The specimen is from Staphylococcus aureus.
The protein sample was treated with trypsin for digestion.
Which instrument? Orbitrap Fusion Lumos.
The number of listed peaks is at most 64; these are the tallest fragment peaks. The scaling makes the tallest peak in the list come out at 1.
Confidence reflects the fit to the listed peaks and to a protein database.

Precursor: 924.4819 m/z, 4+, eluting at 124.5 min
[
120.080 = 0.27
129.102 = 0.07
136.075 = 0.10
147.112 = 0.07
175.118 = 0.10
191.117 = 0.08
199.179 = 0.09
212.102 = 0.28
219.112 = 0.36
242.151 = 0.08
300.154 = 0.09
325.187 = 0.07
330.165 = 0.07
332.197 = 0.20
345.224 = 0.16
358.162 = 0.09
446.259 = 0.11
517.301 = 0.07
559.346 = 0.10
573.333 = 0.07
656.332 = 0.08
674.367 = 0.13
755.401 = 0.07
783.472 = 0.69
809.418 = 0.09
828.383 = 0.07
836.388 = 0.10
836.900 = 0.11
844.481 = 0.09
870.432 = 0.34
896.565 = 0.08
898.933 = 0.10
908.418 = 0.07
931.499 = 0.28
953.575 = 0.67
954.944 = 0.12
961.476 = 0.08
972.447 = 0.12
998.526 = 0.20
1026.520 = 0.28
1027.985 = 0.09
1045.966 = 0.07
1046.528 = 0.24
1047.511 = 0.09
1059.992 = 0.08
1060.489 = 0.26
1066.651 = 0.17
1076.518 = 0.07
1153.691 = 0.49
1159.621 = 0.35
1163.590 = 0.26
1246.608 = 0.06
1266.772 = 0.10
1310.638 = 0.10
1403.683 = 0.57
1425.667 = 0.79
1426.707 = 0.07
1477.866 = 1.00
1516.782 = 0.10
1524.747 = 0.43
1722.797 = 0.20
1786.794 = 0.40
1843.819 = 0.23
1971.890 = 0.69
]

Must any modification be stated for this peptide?
Yes - oxidation on M15.

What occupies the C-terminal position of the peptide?
Arginine [R].

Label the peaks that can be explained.
y1	175.118
y3	345.224
y5	573.333
y7	783.472
y8	896.565
y9	953.575
y10	1066.651
y11	1153.691
y12	1266.772
y14	1477.866
b6	656.332
b7	755.401
b8	870.432
b10	1026.520
b11	1163.590
b12	1310.638
b13	1425.667
b14	1524.747
b15^2	836.388
b16	1786.794
b17	1843.819
b18	1971.890
b19^2	1059.992
b3-H2O^2	191.117
b16-CH4SO	1722.797
a10	998.526
internal PN	212.102
internal LDA	300.154
internal PNI	325.187
imm. F	120.080

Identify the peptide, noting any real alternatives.
* RLEEAGVDGVHFDVM(ox)DGQFVPNISIGLPILDAVR	0.99

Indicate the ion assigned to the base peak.
The ion at m/z 1477.866 is y14, corresponding to the last 14 residues (PNISIGLPILDAVR), charge 1+.